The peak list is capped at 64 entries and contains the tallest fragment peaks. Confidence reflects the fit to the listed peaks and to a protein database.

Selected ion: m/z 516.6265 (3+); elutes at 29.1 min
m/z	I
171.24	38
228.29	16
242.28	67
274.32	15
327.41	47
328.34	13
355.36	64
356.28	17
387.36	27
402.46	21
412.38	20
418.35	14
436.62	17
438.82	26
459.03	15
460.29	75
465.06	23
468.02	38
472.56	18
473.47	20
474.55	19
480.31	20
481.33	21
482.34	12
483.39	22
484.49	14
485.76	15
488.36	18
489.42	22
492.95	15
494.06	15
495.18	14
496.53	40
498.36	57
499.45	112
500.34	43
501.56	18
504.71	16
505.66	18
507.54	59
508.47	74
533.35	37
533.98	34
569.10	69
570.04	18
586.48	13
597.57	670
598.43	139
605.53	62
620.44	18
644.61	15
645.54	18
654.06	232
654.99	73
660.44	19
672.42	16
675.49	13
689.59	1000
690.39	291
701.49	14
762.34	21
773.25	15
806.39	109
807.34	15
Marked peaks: 689.59 [y14(2+)]; 597.57 [y12(2+)]; 654.06 [y13(2+)]; 569.10 [y11(2+)]; 171.24 [b2]; 533.35 [y10(2+)]; 438.82 [b10(2+)]; 483.39 [b6]
Candidate peptides:
* AVAIGAGHQAANNLLK: 99%
Modified residues: none
Precursor error: -0.2 ppm
Cleavages seen: 6 of 15
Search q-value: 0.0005
Source protein: Proteasome subunit alpha type (CHLRE_10g418100v5, A8ID63)
Observed mass: 1546.858 Da
Order not shown by the fragments: A1-V2, G7-A10, A11-K16

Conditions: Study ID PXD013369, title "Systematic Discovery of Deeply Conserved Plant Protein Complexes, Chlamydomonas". Derived from Chlamydomonas reinhardtii. Conditions of this sample: run type: fraction series; material: whole cells; fraction: 50. The protein sample was treated with trypsin for digestion. Precursors were fragmented using CID. Fragments were measured at unit resolution, so match them within 0.5 m/z.